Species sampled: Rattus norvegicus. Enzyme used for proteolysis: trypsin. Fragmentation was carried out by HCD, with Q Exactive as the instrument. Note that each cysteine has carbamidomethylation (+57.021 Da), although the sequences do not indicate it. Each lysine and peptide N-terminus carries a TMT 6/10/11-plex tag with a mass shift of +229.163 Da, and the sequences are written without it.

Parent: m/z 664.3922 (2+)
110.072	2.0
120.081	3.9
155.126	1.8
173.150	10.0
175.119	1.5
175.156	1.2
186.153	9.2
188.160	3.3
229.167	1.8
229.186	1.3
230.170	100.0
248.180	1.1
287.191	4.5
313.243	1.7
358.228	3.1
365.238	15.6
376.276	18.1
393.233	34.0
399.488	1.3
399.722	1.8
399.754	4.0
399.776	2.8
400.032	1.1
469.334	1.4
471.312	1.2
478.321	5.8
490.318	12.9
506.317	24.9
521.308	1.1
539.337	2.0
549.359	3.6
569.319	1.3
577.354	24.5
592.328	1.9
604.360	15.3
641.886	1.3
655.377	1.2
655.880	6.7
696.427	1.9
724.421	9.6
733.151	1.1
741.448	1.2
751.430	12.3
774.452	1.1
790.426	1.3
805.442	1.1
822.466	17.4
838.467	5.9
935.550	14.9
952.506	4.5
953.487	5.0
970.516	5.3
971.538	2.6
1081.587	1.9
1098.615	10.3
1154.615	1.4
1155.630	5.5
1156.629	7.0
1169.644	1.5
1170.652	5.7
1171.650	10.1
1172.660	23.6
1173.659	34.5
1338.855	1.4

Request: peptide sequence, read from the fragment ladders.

From precursor m/z 664.3922 and charge 2+, the neutral mass comes to 1326.770 Da.

y ladder, starting at 19.018 for water plus a proton, read from the C-terminus:
y1 376.276: +357.258 = K(+229.16)
y2 490.318: +114.042 = N
y3 604.360: +114.042 = N
y4 751.430: +147.070 = F
y5 822.466: +71.036 = A
y6 935.550: +113.084 = L/I
Intact peptide (MH+) less the final y ion: 392.23 = Y with the terminal +229.16

With a proton (1.007) as the starting point, the b ladder from the N-terminus reads:
b1 393.233: +392.226 = Y with the terminal +229.16
b2 506.317: +113.084 = L/I
b3 577.354: +71.037 = A
b4 724.421: +147.067 = F
b5 838.467: +114.046 = N
b6 952.506: +114.039 = N
Step from the final b ion to the whole peptide (MH+ - H2O): 357.26 = K(+229.16)

Peptide: YLAFNNK | calculated mass: 1326.770 Da. Caveat: nothing in these steps tells L from I.

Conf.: 99%
Peak assignments: 120.08 imm(F) | 230.17 intact tag | 365.24 a1+ | 376.28 y1+ | 393.23 b1+ | 478.32 a2+ | 490.32 y2+ | 506.32 b2+ | 549.36 a3+ | 577.35 b3+ | 604.36 y3+ | 655.88 precursor-NH3++ | 696.43 a4+ | 724.42 b4+ | 751.43 y4+ | 805.44 y5-NH3+ | 822.47 y5+ | 838.47 b5+ | 935.55 y6+ | 952.51 b6+